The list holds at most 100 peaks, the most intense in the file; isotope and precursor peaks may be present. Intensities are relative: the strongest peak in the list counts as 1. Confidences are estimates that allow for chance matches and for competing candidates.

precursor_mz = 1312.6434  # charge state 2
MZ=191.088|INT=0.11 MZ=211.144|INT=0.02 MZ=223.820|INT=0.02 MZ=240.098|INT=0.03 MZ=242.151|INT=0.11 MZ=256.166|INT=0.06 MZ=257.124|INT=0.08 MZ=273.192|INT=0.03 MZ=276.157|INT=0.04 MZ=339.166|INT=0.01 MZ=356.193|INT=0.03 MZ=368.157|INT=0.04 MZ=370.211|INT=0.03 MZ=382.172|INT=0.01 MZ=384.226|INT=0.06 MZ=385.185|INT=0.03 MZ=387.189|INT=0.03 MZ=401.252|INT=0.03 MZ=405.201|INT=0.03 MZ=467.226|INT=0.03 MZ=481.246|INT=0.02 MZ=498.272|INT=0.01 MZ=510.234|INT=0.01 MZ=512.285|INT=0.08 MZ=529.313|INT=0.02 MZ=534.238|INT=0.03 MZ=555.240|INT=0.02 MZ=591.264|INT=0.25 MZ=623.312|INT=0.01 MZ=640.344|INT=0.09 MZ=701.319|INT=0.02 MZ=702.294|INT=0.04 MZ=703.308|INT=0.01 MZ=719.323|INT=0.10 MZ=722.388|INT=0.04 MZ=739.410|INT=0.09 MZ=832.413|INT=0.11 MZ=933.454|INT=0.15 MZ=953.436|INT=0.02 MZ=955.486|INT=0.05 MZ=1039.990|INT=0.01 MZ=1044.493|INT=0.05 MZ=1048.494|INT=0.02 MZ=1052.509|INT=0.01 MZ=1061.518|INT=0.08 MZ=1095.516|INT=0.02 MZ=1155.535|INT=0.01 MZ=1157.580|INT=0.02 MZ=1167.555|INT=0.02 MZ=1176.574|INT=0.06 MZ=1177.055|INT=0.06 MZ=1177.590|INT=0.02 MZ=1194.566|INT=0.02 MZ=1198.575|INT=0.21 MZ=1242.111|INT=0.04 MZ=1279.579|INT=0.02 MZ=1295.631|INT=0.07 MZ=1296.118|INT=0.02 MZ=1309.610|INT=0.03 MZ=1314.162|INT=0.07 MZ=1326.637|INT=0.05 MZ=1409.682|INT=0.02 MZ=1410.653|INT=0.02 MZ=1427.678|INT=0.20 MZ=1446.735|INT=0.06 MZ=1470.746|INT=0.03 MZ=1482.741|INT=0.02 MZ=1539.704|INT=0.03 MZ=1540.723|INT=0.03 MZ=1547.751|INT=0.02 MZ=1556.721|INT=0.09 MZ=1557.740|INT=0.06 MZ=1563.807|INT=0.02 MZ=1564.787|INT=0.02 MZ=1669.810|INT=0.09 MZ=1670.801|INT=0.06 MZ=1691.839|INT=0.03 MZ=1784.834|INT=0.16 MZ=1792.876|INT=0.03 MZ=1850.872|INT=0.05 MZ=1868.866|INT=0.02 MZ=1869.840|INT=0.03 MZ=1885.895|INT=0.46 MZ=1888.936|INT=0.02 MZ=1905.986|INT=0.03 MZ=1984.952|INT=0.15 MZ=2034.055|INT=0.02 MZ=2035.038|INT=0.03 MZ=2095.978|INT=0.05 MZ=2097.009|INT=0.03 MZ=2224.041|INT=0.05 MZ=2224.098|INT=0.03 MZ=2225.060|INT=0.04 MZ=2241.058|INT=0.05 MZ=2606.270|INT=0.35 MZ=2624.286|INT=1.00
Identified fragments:
276.16	y2 +EK
405.20	y3 +E
534.24	y4 +E
591.26	y5 +G
719.32	y6 +Q
832.41	y7 +L
933.45	y8 +T
1061.52	y9 +Q
1198.58	y10 +H
1326.64	y11 +Q
1427.68	y12 +T
1556.72	y13 +E
1669.81	y14 +L
1784.83	y15 +D
1885.90	y16 +T
1984.95	y17 +V
2241.06	y19 +QQ
256.17	b3 +AAL
384.23	b4 +Q
512.29	b5 +Q
640.34	b6 +Q
739.41	b7 +V
955.49	b9 +TD
1691.84	b15
1792.88	b16 +T
1905.99	b17 +L
2034.06	b18 +Q
387.19	y3-H2O
701.32	y6-H2O
702.29	y6-NH3
1044.49	y9-NH3
1309.61	y11-NH3
1410.65	y12-NH3
1539.70	y13-NH3
1868.87	y16-NH3
2095.98	y18-NH3
1048.49	y18-NH3++
2224.04	y19-NH3
623.31	b6-NH3
722.39	b7-NH3
1409.68	b13-NH3
1888.94	b17-NH3
2624.29	parent
242.15	LQ internal
257.12	QQ internal
356.19	QQV internal
370.21	LQQ internal
385.19	QQQ internal
498.27	LQQQ internal
1670.80	y14 isotope
2225.06	y19-NH3 isotope
Matches:
- AALQQQVTDLETQHQTLQGEEEK (almost certain, 99%)
Modified residues: none; Elemental formula: C109H178N32O43; Calculated monoisotopic mass: 2623.2726 Da; Precursor mass error: -0.1 ppm; Matched intensity: 74%; Bonds covered: 19 of 22; Protein match: PspA/IM30 family protein (SRIMR7_30185, A0ABY3ZD84); Residues: 92-114; Taxon: Streptomyces rimosus; Neutral mass: 2623.272 Da

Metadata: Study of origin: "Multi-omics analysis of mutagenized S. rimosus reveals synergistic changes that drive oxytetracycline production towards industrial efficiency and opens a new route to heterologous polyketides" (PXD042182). Organism: Streptomyces rimosus subsp. rimosus. The sample: material: cells. The proteins had been digested by trypsin. The experiment used Q Exactive HF as its mass spectrometer. Fragment peaks have been charge-reduced to 1+ wherever their charge could be determined.